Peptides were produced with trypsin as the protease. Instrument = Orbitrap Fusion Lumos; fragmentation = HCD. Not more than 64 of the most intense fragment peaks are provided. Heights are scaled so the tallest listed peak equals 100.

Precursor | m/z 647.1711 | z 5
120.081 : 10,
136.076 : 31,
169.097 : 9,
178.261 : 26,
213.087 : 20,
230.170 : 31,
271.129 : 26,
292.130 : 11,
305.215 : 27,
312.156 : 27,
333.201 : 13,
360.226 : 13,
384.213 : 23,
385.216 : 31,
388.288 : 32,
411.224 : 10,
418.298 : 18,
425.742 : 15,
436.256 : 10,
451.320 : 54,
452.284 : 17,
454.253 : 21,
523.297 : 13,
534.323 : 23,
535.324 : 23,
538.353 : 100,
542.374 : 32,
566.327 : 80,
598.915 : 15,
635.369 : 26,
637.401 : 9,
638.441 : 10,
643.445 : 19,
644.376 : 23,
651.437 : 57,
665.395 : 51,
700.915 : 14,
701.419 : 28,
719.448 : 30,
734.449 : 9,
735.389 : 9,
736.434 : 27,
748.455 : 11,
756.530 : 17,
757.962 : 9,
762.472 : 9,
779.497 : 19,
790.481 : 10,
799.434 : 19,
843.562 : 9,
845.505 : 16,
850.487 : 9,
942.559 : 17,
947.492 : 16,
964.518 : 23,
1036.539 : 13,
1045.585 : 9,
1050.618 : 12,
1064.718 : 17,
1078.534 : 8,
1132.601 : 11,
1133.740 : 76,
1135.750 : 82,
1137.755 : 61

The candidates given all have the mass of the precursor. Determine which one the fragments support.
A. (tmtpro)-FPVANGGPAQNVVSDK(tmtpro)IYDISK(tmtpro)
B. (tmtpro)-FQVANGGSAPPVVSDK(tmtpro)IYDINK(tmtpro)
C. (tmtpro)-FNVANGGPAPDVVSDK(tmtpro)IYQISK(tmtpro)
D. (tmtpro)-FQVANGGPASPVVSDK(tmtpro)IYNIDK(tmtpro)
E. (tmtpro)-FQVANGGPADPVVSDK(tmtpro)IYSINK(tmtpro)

Answer: C
b and y ion matches: 5 for A, 3 for B, 13 for C, 3 for D and 2 for E.

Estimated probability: 99%
Labelled peaks:
ion	m/z
y2	538.353
b2	566.327
y3	651.437
y1	451.320
b3	665.395
imm. Y	136.076
int(PDV)	312.156
tag ion	305.215
b4	736.434
int(SDK(tmtpro))	635.369
b7	964.518
y4	779.497
y5	942.559
b1	452.284
b7-NH3	947.492
y9 2+	845.505
y13 2+	1050.618
int(SDK(tmtpro)I)	748.455
b9	1132.601
int(PDVV)	411.224
imm. F	120.081
a3	637.401
y4-NH3	762.472